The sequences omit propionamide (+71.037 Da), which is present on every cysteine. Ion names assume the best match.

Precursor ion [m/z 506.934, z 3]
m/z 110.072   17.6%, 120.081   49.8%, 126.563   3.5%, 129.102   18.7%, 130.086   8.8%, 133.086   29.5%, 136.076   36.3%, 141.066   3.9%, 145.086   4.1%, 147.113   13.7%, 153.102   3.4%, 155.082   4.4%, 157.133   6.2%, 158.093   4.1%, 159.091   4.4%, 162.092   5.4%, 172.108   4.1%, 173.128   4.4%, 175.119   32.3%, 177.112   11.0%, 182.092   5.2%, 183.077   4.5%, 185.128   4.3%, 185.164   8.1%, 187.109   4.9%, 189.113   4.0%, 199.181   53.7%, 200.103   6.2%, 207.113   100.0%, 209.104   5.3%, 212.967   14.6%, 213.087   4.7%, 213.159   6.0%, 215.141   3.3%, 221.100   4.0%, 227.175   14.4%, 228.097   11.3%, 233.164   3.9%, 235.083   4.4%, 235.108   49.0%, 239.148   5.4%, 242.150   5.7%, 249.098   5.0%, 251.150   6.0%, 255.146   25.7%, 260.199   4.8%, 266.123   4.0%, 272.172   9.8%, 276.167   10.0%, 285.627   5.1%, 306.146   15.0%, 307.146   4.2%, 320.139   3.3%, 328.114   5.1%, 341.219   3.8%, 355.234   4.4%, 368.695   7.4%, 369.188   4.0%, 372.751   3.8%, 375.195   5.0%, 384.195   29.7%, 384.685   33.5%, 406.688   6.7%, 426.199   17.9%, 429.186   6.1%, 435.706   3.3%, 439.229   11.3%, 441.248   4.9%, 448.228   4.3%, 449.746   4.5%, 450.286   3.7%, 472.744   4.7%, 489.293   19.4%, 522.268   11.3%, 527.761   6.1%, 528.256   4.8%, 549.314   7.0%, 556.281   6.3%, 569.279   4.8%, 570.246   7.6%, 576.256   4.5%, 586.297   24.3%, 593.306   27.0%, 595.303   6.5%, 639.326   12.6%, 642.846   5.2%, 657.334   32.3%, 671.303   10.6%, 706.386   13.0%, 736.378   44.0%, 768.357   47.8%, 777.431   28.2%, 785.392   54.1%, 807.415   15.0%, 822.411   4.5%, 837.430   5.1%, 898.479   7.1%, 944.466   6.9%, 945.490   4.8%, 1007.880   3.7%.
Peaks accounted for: imm H (110.07), imm F (120.08), imm Y (136.08), y1-17 (158.09), y1 (175.12), a2 (207.11), b2 (235.11), internal-LVQ (341.22), y6^2 (368.70), y8^2 (472.74), y9-17^2 (528.26), y5 (639.33), y11^2 (642.85), y6 (736.38), y7 (807.42), y8 (944.47)
Proposed sequence: SFLVQHAPPGFYR, 99%
Protein: N-acetylated alpha-linked acidic dipeptidase like 2 (NAALADL2, A0AAA9TPQ2)
Residues: 743-755
Probably mixed in: AYALAFAER (2+), giving b3 (306.15), y4 (522.27), y5 (593.31), y6 (706.39), y7 (777.43)

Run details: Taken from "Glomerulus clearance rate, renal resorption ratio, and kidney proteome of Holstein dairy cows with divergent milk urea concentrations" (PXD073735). Organism of origin: Bos taurus. Sample details: strain: German Holstein; material: kidney cortex and medulla; medium: total mixed ration, 15% crude protein. Proteins were digested with trypsin. Data were collected on Q Exactive HF.